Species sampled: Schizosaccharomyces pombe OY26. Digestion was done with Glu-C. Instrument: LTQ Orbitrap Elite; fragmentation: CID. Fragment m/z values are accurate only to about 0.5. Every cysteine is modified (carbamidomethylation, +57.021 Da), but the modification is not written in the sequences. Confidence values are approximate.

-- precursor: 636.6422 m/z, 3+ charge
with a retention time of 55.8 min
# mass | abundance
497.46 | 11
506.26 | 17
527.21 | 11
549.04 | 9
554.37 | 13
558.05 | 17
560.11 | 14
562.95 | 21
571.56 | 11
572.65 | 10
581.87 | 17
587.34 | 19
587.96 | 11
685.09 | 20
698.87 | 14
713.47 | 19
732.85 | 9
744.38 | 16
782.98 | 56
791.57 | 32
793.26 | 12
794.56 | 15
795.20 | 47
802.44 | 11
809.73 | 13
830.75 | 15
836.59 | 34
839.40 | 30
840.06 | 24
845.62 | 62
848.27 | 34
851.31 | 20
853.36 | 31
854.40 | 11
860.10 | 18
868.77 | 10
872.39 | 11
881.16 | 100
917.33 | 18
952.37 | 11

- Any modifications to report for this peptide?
  Negative.

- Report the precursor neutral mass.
  A neutral mass of 1906.905 Da follows from (m/z − 1.00728) × 3.

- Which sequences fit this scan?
    GKGTSAQYYVNKAGYTAE | 99%

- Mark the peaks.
  685.09 [b13++], 713.47 [b14++], 782.98 [y14++], 793.26 [b8], 795.20 [b15++], 836.59 [b16-H2O++], 845.62 [b16++], 853.36 [y8], 854.40 [y8 M+1], 881.16 [b17++], 952.37 [y9]

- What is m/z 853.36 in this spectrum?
  The peak at m/z 853.36 is y8: the last 8 residues (NKAGYTAE), charge 1+.

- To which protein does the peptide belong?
  Probable secreted beta-glucosidase PSU1 (psu1, Q9UR09), residues 311 to 328.

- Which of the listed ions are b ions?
  b8, b13, b14, b15, b16 and b17.